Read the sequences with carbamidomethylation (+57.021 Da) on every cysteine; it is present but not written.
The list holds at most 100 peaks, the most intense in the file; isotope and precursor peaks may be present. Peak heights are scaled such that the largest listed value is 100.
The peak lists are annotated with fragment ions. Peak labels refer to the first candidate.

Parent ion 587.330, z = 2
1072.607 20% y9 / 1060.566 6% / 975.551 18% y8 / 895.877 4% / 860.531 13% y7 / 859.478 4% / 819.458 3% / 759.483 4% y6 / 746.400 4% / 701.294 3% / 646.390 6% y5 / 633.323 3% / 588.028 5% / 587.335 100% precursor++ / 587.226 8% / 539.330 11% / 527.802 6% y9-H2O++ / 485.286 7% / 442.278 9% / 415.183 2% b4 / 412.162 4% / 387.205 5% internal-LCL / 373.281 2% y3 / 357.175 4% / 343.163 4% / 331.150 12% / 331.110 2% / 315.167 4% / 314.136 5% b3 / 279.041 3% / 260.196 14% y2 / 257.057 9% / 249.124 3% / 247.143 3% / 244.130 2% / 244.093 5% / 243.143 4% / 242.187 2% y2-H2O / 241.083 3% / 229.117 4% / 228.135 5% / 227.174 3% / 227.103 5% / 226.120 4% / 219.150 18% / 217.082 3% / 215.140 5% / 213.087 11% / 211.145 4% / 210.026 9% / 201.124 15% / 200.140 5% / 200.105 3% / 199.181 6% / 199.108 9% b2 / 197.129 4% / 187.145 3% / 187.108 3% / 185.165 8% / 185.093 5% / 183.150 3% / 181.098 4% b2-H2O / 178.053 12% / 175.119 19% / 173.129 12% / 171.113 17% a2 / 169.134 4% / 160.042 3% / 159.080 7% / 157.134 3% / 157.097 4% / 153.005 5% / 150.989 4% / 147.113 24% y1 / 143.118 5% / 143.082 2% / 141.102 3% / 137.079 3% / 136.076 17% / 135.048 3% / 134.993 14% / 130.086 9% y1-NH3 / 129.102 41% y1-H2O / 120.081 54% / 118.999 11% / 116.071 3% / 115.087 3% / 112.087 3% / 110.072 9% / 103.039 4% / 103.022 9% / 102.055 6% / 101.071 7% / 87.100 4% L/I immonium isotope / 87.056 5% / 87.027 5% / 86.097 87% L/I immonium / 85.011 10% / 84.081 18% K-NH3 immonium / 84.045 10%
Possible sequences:
  TPDTLCLILK (confidence 0.99)
Mods: only the fixed ones; Formula: C52H92N12O16S; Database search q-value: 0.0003; Protein's organism: Saccharomyces cerevisiae; Measured neutral mass: 1172.645 Da; Order not shown by the fragments: C6-L7

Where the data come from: The study's record names Chlamydomonas reinhardtii and Saccharomyces cerevisiae. Conditions of this sample: material: cell lysate; medium: full medium with 2% glucose; extract: GFP-Trap co-immunoprecipitation, on-bead tryptic digest. Proteolysis: trypsin. Instrument used: Q Exactive HF. Where isotope peaks gave a fragment's charge, it was converted to its singly charged m/z.